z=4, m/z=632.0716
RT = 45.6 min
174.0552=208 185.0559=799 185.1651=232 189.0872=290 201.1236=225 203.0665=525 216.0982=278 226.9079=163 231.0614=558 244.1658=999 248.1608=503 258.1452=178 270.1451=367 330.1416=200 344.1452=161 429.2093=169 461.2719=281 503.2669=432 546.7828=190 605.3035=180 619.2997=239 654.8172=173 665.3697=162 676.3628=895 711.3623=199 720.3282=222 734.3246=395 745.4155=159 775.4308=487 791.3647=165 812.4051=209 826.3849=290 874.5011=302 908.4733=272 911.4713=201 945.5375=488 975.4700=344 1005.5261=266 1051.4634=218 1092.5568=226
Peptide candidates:
#1 DDLW[Trp->Kynurenin]VEM[Oxidation]RHQHIAVVSQNVTK	35%
Measured neutral mass: 2524.257 Da
Assigned peaks:
174.0552=208 [unknown] 185.0559=799 [unknown] 185.1651=232 [unknown] 189.0872=290 [unknown] 201.1236=225 [unknown] 203.0665=525 [a2] 216.0982=278 [unknown] 226.9079=163 [unknown] 231.0614=558 [b2] 244.1658=999 [unknown] 248.1608=503 [y2] 258.1452=178 [unknown] 270.1451=367 [unknown] 330.1416=200 [int(SQN)] 344.1452=161 [b3] 429.2093=169 [int(VSQN)] 461.2719=281 [y4] 503.2669=432 [unknown] 546.7828=190 [unknown] 605.3035=180 [unknown] 619.2997=239 [unknown] 654.8172=173 [unknown] 665.3697=162 [unknown] 676.3628=895 [y6] 711.3623=199 [unknown] 720.3282=222 [unknown] 734.3246=395 [b11^2] 745.4155=159 [unknown] 775.4308=487 [y7] 791.3647=165 [unknown] 812.4051=209 [unknown] 826.3849=290 [b13^2] 874.5011=302 [y8] 908.4733=272 [unknown] 911.4713=201 [unknown] 945.5375=488 [y9] 975.4700=344 [unknown] 1005.5261=266 [unknown] 1051.4634=218 [unknown] 1092.5568=226 [unknown]

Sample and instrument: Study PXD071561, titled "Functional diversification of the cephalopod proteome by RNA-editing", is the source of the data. This sample is of Doryteuthis pealeii origin. Digestion enzyme: trypsin. Mass spectrometer Orbitrap Exploris 480, fragmentation HCD.